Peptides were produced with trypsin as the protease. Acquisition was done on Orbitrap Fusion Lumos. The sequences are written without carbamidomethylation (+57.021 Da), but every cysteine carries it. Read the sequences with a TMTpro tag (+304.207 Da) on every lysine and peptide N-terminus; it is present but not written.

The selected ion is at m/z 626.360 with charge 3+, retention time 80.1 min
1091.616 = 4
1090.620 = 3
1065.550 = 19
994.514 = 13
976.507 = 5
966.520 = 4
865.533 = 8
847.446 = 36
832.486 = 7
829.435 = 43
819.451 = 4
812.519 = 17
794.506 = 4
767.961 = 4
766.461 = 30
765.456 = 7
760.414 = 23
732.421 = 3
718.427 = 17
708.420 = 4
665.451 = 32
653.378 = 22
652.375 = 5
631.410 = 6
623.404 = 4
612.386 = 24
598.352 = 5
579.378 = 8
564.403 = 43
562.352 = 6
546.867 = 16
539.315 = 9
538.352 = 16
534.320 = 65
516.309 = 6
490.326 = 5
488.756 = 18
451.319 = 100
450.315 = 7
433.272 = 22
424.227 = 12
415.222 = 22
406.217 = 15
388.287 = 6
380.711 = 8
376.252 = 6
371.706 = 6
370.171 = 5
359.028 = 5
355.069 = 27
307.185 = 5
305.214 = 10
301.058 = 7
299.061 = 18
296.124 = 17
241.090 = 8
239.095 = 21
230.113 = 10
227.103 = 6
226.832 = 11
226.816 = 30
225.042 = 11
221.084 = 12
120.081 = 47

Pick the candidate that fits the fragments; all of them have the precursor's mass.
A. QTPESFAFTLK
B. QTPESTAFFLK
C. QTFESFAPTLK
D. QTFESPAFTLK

A.

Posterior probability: 0.99
Fragment assignments:
mz,ion
120.081,Imm-F
227.103,internal-PE
305.214,whole tag
433.272,b1
451.319,y1
516.309,b2-H2O
534.320,b2
564.403,y2
665.451,y3
732.421,a4
760.414,b4
794.506,y4-H2O
812.519,y4
819.451,a5
829.435,b5-H2O
847.446,b5
966.520,a6
976.507,b6-H2O
994.514,b6
1065.550,b7